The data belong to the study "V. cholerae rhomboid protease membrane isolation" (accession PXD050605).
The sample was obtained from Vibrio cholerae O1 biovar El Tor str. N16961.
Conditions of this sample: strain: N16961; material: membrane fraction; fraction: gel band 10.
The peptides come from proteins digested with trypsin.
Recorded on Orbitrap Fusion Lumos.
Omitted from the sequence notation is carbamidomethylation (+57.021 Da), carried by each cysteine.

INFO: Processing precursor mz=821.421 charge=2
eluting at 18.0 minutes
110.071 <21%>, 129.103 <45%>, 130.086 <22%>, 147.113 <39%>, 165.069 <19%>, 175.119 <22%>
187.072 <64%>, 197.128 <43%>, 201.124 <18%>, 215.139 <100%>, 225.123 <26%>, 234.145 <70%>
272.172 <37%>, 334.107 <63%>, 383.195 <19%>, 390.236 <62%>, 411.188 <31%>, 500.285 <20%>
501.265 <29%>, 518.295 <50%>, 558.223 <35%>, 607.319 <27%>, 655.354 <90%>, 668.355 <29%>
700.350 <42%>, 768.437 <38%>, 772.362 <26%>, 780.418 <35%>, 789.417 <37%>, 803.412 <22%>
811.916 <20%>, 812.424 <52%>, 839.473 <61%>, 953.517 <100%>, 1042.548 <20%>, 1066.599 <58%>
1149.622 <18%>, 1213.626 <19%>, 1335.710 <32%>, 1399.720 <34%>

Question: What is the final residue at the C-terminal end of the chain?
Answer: Lysine [K].

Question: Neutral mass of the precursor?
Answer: 1640.827 Da, which is the difference m/z − 1.00728 multiplied by 2.

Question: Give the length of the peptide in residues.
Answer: A total of 15 residues.

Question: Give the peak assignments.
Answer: 147.113 y1 +K | 234.145 y2 +S | 390.236 y4 +GV | 518.295 y5 +Q | 655.354 y6 +H | 768.437 y7 +L | 839.473 y8 +A | 953.517 y9 +N | 1066.599 y10 +L | 1213.626 y11 +M(+15.99) | 607.319 y11 2+ | 1399.720 y13 +GE | 700.350 y13 2+ | 129.103 y1-H2O | 130.086 y1-NH3 | 500.285 y5-H2O | 501.265 y5-NH3 | 1335.710 y13-CH4SO | 668.355 y13-CH4SO 2+ | 225.123 b2-H2O | 411.188 b4-H2O | 558.223 b5-H2O | 215.139 a2 | 789.417 p-CH4SO 2+ | 812.424 p-H2O 2+ | 187.072 internal GE | 334.107 internal GEM(+15.99) | 110.071 imm H

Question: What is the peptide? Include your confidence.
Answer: EIGEM(+15.99)LNALHQGVSK
Confidence in the match: secure, 99%